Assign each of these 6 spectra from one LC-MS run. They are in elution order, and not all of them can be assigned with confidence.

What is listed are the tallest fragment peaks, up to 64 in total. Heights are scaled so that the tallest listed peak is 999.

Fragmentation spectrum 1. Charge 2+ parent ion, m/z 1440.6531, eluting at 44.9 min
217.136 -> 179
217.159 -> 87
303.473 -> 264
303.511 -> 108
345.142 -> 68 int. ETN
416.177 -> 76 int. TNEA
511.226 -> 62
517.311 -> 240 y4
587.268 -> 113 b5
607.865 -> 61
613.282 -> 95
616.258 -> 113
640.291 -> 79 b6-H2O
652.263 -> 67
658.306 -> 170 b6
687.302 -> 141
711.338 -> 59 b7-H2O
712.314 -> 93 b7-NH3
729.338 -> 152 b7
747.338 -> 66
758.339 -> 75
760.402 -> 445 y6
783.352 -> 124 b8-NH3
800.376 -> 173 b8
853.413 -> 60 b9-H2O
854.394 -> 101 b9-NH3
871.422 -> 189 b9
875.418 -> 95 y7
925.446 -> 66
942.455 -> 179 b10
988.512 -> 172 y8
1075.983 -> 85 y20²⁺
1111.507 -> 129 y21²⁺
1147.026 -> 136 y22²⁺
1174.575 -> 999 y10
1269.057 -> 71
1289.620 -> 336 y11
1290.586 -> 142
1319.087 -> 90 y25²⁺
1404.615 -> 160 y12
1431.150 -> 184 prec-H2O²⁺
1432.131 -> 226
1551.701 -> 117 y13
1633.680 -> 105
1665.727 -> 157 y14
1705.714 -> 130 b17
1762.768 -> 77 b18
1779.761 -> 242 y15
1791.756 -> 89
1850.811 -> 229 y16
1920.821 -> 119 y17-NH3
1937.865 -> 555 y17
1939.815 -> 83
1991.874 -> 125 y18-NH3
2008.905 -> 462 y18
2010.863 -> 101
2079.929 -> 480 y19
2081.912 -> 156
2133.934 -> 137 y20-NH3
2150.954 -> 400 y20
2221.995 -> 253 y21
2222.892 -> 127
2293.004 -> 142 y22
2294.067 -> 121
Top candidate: IETNEAAAAASANNFDDGELDQDRVDK with an M+1 precursor 0.99
Modified residues: none | Taxon: Drosophila melanogaster

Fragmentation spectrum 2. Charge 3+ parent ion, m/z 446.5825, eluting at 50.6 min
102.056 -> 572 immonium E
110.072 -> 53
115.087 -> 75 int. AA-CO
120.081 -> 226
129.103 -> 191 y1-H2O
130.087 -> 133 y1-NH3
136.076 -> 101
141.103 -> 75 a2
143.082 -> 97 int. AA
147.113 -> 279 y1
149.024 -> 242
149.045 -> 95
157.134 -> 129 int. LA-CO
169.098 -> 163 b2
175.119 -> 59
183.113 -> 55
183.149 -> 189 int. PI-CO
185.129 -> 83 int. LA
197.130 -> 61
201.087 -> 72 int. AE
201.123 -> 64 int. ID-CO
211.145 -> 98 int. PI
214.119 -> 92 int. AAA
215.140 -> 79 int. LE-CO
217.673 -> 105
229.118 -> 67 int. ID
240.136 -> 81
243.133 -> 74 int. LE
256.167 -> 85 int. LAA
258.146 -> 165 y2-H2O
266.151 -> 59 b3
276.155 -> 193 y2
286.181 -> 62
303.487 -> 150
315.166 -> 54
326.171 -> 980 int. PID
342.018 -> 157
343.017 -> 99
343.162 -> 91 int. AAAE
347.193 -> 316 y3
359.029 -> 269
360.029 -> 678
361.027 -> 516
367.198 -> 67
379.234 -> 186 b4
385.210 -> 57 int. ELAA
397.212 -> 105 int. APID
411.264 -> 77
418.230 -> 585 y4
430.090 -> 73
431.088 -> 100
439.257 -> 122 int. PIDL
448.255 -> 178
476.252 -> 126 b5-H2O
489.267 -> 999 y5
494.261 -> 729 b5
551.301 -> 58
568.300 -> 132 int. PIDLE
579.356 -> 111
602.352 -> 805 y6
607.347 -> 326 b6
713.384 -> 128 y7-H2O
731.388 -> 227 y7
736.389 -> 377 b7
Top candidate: PAPIDLELAAAEK 0.99
Modified residues: none | Precursor error: +1.4 ppm | Taxon: Drosophila melanogaster

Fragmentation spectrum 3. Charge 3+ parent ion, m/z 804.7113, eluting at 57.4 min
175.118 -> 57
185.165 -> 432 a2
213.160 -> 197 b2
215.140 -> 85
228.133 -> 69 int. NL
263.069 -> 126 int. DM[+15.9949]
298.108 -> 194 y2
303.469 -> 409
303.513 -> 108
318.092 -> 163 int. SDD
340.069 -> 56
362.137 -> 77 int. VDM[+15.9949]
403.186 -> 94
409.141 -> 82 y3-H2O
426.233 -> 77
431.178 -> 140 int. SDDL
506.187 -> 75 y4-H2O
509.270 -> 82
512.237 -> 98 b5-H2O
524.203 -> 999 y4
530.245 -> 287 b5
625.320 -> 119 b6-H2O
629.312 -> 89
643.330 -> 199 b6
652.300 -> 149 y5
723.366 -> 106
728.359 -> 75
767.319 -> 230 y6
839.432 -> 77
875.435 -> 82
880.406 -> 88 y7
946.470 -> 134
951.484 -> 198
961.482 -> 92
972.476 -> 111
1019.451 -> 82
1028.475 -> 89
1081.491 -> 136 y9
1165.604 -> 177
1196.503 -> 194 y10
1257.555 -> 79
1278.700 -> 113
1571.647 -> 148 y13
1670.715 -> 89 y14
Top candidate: LVSDDLVVDM[+15.9949]IDSNLDKPEC[+47.9847]K 0.40

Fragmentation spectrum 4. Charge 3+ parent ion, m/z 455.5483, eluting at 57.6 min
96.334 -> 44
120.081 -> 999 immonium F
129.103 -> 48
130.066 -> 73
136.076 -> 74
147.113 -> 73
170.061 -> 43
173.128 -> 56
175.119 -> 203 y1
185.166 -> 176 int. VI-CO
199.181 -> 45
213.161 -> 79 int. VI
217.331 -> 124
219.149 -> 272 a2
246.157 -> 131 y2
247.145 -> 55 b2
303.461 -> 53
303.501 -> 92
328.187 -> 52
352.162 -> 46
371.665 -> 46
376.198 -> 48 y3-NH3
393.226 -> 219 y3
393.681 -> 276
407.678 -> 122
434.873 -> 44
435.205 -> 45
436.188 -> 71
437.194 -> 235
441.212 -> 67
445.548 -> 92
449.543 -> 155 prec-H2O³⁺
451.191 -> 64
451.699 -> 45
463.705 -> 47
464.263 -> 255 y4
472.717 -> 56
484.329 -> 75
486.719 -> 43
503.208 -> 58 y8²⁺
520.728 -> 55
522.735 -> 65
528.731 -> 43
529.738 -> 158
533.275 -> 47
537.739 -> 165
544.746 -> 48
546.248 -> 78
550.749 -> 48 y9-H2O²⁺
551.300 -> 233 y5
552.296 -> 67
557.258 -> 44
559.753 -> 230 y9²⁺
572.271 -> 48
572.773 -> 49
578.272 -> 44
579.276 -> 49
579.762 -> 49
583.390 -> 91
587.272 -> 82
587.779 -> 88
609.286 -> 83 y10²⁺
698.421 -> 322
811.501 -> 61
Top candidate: FVIWTESAFAR and a calcium ion in place of two protons (+37.947 Da), position not fixed by the fragments 0.90
Taxon: Drosophila melanogaster

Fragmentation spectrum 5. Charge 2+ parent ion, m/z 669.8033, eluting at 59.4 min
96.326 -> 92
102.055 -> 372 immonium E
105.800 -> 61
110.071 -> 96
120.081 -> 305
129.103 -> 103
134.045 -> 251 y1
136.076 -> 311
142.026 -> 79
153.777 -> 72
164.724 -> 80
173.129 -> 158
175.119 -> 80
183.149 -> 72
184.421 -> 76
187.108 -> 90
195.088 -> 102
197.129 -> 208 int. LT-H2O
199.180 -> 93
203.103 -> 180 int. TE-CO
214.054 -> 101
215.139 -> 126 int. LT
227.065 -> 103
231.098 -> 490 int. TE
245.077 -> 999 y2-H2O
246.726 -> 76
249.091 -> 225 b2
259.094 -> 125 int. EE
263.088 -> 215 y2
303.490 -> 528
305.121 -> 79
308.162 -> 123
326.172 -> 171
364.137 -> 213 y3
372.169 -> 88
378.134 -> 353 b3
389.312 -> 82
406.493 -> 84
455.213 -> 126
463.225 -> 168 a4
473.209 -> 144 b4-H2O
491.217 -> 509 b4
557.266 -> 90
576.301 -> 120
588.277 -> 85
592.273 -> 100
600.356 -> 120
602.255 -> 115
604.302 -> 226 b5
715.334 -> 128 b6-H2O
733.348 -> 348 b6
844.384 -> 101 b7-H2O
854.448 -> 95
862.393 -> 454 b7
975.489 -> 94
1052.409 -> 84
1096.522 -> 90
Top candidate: TM(+15.99)ELIEELTED 0.99
Modified residues: oxidation on M2 | Precursor error: +0.9 ppm | Taxon: Drosophila melanogaster

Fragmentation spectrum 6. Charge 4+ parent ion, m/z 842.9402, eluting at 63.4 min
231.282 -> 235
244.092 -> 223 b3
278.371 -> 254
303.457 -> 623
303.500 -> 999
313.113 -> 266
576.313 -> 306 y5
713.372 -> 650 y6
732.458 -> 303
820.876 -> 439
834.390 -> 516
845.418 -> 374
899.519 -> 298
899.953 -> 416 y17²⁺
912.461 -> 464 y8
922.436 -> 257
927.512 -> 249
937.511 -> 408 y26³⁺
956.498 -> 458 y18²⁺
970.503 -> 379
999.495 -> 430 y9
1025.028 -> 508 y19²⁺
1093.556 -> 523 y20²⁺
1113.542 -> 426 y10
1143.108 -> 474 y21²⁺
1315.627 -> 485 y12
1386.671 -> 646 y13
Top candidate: GADNTVAIDLIVHHIGEILATTNSAQHSNTVR with an M+1 precursor 0.85
Modified residues: none | Taxon: Drosophila melanogaster

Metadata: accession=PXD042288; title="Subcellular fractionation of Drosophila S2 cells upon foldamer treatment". The material is from Drosophila melanogaster. The study examines how synthetic foldamers that mimic double-stranded DNA affect the chromatin-bound proteome, with a focus on interference with the origin recognition complex. Drosophila cells were grown with 10 µM foldamer or without foldamer for 48 h, then separated into subcellular fractions for proteomic comparison. Conditions of this sample: material: cultured cells; medium: Schneider's Drosophila medium; time: 48 h. Proteins were cut into peptides with trypsin. Mass spectrometer: Q Exactive HF. Fragmentation method: HCD.